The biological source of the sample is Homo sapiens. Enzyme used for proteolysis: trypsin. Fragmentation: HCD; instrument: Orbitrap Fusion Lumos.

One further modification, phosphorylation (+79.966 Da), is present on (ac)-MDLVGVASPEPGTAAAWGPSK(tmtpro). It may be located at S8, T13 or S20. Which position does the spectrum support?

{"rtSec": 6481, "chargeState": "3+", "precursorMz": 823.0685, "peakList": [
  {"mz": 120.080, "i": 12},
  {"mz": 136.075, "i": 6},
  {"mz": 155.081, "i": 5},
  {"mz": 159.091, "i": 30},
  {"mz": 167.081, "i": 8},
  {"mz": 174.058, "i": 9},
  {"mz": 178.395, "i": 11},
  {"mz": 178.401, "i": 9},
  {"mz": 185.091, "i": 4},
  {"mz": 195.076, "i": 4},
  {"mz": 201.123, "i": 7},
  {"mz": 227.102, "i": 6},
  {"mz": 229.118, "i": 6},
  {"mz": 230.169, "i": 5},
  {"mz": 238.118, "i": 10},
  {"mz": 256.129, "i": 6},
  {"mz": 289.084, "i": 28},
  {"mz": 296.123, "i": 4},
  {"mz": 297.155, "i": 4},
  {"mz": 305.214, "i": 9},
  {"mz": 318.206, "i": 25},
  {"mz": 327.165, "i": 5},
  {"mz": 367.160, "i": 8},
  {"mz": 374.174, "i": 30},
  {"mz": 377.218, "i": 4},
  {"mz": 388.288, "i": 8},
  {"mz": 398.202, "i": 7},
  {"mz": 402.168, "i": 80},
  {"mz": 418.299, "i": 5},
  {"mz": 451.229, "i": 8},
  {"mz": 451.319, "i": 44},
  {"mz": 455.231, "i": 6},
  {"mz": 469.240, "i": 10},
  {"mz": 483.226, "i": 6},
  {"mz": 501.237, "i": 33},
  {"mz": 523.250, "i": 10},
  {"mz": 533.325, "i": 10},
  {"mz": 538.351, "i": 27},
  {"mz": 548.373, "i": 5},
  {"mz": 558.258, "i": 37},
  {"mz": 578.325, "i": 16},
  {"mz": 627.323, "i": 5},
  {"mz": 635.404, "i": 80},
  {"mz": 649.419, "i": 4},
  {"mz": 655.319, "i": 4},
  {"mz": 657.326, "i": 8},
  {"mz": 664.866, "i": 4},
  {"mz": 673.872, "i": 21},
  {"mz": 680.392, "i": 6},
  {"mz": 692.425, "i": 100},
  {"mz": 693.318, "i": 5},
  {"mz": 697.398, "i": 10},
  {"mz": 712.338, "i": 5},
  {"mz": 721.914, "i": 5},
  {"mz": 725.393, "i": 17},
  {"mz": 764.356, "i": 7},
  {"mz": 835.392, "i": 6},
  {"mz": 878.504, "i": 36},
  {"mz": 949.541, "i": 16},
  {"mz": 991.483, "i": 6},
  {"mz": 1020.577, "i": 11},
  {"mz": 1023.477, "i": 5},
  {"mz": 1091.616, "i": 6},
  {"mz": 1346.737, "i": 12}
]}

So it is S8: (ac)-MDLVGVAS(ph)PEPGTAAAWGPSK(tmtpro). S8 accounts for y11^2 at 673.872 and y11 at 1346.737, which T13 cannot do. y3 at 635.404, y4 at 692.425 and y5 at 878.504 will fit S8 but will not fit S20.

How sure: 0.99
Assigned peaks: y1 = 451.319 | y2 = 538.351 | y3 = 635.404 | y3^2 = 318.206 | y4 = 692.425 | y5 = 878.504 | y6 = 949.541 | y7 = 1020.577 | y8 = 1091.616 | y11 = 1346.737 | y11^2 = 673.872 | b1 = 174.058 | b2 = 289.084 | b3 = 402.168 | b4 = 501.237 | b5 = 558.258 | b6 = 657.326 | y11-H2O^2 = 664.866 | b4-H2O = 483.226 | b10-H3PO4 = 1023.477 | a3 = 374.174 | PG internal = 155.081 | PS-H2O internal = 167.081 | PS internal = 185.091 | DL-CO internal = 201.123 | PE internal = 227.102 | DL internal = 229.118 | PGT-H2O internal = 238.118 | PGT internal = 256.129 | PGTA internal = 327.165 | PGTAA internal = 398.202 | PGTAAA internal = 469.240 | imm. W = 159.091 | cleaved tag = 305.214